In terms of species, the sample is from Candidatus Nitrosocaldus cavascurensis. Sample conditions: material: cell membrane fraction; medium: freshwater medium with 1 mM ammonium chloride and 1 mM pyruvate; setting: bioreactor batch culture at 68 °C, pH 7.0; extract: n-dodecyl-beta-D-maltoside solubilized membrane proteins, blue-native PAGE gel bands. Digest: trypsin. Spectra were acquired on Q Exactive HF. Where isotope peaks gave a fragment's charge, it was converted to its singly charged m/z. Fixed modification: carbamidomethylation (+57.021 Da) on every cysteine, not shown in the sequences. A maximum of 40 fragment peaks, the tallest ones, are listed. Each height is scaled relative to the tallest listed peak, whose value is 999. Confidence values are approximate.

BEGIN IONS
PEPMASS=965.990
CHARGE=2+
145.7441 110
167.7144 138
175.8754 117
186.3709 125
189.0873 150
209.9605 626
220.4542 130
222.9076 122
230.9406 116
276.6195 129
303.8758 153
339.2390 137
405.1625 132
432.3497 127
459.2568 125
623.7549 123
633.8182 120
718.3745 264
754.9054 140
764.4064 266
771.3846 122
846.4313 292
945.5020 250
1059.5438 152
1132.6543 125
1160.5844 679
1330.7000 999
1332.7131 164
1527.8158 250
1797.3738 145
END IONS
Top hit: STTDPVGLTNVQAIETER
ID confidence: 90%
Modifications: none | Elemental formula: C80H135N23O32 | Calculated mass: 1929.9643 Da | Bond coverage: 8 of 17 | From protein: Putative Surface associated S-layer protein (NCAV_0187, A0A2K5AP30) | Position in protein: 1043-1060 | Species: Candidatus Nitrosocaldus | Neutral mass: 1929.965 Da
Peaks accounted for: 1330.70 is y12, 1160.58 is y10, 846.43 is y7, 718.37 is y6, 945.50 is y8, 1059.54 is y9, 189.09 is b2, 754.91 is y14-H2O++, 405.16 is b4, 771.38 is b8